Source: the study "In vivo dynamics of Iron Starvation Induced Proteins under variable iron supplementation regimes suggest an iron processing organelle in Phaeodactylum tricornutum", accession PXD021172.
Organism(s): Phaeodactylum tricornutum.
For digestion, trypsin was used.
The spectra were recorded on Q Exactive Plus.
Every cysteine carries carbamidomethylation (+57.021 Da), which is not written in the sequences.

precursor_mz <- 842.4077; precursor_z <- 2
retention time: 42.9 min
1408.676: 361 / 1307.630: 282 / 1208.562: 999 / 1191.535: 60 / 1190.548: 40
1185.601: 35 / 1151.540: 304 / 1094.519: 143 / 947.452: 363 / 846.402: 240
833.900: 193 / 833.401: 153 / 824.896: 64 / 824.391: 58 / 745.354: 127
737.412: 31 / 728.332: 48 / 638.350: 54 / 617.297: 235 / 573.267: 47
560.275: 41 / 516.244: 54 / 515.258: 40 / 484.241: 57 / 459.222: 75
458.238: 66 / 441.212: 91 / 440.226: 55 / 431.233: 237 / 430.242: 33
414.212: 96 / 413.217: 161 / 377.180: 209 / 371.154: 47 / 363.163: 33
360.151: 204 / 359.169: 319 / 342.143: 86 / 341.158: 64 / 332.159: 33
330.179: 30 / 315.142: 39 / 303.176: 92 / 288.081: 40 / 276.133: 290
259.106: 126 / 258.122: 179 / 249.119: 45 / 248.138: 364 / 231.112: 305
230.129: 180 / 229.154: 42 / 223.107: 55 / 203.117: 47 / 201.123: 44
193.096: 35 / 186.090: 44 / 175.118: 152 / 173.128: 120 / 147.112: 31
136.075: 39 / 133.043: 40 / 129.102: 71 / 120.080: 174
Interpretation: QFTVGGFTTQGEQGAR [almost certain]
Formula: C72H110N22O25; Share of listed intensity explained: 77%; Bonds covered: 13 of 15; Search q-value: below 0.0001; Protein: Translocator of the inner chloroplast envelope membrane 110k (Tic110, B7GEF3); Location: 896-911; Taxon: Phaeodactylum tricornutum; Precursor neutral mass: 1682.801 Da
Annotated peaks: 120.080 -> immonium F; 173.128 -> int(TV-CO); 175.118 -> y_1; 201.123 -> int(TV); 248.138 -> a_2; 258.122 -> b_2-H2O; 259.106 -> b_2-NH3; 276.133 -> b_2; 303.176 -> y_3; 359.169 -> b_3-H2O; 360.151 -> b_3-NH3; 363.163 -> int(GGFT); 377.180 -> b_3; 414.212 -> y_4-NH3; 431.233 -> y_4; 458.238 -> b_4-H2O; 459.222 -> b_4-NH3; 515.258 -> b_5-H2O; 516.244 -> b_5-NH3; 560.275 -> y_5; 573.267 -> b_6-NH3; 617.297 -> y_6; 728.332 -> y_7-NH3; 745.354 -> y_7; 833.401 -> p-H2O++; 833.900 -> p-H2O++ 13C; 846.402 -> y_8; 947.452 -> y_9; 1094.519 -> y_10; 1151.540 -> y_11; 1190.548 -> y_12-H2O; 1191.535 -> y_12-NH3; 1208.562 -> y_12; 1307.630 -> y_13; 1408.676 -> y_14